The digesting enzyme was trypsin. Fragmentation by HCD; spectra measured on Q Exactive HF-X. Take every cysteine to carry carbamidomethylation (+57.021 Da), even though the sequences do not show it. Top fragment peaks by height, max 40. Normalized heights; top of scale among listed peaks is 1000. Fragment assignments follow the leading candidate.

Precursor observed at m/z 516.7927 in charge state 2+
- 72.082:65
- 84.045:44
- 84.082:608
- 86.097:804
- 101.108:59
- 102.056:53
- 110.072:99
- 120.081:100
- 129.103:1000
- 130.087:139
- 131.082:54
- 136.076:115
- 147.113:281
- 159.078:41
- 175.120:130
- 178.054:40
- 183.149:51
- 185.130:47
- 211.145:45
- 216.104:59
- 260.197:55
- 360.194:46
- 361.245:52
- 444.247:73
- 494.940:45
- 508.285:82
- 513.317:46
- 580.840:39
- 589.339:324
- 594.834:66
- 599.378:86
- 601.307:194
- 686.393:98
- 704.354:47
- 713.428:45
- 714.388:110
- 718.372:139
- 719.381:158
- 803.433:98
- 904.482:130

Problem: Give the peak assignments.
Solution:
- 72.082: imm(V)
- 84.082: imm(K-NH3)
- 86.097: imm(L/I)
- 101.108: a1
- 129.103: y1-H2O
- 130.087: y1-NH3
- 147.113: y1
- 260.197: y2
- 361.245: y3
- 444.247: b4
- 508.285: parent-NH3(2+)
- 589.339: y5
- 803.433: y7
- 904.482: y8

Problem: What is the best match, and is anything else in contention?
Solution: KTVDPMTLK
Probability correct: 0.99

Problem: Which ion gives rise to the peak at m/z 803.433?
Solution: Identity of m/z 803.433: y7 - the last 7 residues (VDPMTLK), charge 1+.

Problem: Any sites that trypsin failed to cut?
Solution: 1; cleavage was missed after K1.

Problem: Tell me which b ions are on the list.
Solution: b4.

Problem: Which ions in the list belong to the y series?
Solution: y1, y2, y3, y5, y7 and y8.